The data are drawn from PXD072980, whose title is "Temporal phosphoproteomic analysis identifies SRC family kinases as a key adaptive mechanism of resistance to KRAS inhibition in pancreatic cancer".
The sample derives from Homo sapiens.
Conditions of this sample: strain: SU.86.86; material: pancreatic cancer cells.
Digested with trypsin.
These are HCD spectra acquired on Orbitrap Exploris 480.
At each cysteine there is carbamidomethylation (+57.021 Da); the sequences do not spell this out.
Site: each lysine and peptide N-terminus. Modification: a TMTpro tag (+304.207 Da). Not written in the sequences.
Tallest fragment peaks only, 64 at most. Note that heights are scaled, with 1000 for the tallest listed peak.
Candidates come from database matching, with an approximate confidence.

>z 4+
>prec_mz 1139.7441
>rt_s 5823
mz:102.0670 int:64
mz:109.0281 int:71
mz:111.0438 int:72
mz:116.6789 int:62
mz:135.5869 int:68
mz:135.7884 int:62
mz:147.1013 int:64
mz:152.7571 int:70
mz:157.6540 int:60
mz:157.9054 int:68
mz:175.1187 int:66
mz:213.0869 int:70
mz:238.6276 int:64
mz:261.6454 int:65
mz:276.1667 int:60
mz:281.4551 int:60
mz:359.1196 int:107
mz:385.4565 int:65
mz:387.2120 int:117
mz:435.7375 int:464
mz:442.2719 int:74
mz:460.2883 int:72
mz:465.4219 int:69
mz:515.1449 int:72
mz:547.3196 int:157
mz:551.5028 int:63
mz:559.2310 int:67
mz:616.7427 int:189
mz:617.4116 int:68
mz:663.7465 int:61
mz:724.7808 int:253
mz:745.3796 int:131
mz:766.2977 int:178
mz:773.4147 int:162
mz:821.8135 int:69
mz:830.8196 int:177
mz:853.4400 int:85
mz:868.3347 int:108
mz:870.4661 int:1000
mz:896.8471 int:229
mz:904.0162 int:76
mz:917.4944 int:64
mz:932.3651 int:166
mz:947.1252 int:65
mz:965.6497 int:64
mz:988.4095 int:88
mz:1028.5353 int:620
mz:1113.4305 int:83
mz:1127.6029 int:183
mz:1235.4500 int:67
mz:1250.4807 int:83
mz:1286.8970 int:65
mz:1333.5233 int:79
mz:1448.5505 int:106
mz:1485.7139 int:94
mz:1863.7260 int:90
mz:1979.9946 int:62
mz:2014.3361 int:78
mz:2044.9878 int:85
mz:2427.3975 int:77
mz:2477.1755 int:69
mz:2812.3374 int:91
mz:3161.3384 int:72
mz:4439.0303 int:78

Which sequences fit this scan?
HTSDY(+79.97)EDTDTEGGAYTDQELDETLNDEVGTPPESAITR
Confidence: confident

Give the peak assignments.
y1 175.1187; y2 276.1667; y4 460.2883; y5 547.3196; y7 773.4147; y7++ 387.2120; y8 870.4661; y8++ 435.7375; y10 1028.5353; y11 1127.6029; y14 1485.7139; b1 442.2719; b4 745.3796; b5 988.4095; b6++ 559.2310; b7++ 616.7427; b8 1333.5233; b9 1448.5505; b9++ 724.7808; b12++ 868.3347; b13++ 896.8471; b14 1863.7260; b14++ 932.3651; b19++ 1250.4807; y8-NH3 853.4400; b10-H2O++ 766.2977; b11-H2O++ 830.8196; internal-NDE 359.1196

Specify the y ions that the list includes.
y1, y2, y4, y5, y7, y8, y10, y11 and y14.

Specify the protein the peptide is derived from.
Tight junction protein 1 (TJP1, Q07157), residues 839 to 876.